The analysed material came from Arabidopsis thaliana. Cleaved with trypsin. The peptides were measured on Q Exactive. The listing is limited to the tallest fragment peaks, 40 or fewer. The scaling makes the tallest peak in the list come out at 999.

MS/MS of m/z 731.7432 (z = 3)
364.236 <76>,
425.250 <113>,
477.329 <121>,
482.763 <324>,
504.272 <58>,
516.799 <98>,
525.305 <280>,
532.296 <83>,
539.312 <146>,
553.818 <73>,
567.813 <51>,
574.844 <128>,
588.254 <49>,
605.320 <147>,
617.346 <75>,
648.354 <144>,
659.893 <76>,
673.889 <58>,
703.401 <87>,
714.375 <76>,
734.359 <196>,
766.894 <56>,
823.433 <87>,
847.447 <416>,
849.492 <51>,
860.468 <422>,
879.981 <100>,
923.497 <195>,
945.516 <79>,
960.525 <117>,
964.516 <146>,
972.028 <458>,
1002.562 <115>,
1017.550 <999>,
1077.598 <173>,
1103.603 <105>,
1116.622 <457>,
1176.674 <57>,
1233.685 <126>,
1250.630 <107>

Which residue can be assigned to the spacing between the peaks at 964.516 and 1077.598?
The separation is 113.082, consistent with leucine or isoleucine (L/I) at residue mass 113.084.

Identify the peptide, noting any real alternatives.
HLILKEDDIVGILETEDIK - 99%

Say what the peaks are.
y9 at 1017.55, y17(2+) at 972.03, y10 at 1116.62, y7 at 847.45, b8(2+) at 482.76, y6 at 734.36, b9 at 1077.60, y5 at 605.32, b8 at 964.52, b9(2+) at 539.31, b11 at 1233.69, b4 at 477.33, y8 at 960.53, b7(2+) at 425.25, b3 at 364.24, b11(2+) at 617.35, b12(2+) at 673.89, y4 at 504.27, b10 at 1176.67, b7 at 849.49